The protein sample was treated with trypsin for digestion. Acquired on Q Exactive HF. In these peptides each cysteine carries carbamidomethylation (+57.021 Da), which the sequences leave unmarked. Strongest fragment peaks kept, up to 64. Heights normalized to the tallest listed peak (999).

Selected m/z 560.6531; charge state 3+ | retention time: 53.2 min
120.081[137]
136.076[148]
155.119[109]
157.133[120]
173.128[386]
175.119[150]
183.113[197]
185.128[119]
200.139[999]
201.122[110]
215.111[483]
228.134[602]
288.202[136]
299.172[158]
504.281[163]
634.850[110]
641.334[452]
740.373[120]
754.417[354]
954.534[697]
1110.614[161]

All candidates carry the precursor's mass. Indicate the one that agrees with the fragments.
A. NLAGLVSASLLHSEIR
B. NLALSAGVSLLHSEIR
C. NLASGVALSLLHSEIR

NLALSAGVSLLHSEIR, labeled B. Matched b and y ions by option: 8 for A, 10 for B and 8 for C.

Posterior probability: 0.99
Fragment annotation: {"200.139": "a2", "954.534": "y8", "228.134": "b2", "641.334": "y5", "173.128": "LS-CO internal", "754.417": "y6", "183.113": "LS-H2O internal", "504.281": "y4", "1110.614": "y10", "299.172": "b3", "175.119": "y1", "288.202": "y2", "157.133": "LA-CO internal", "185.128": "LA internal", "634.850": "y12++", "201.122": "LS internal"}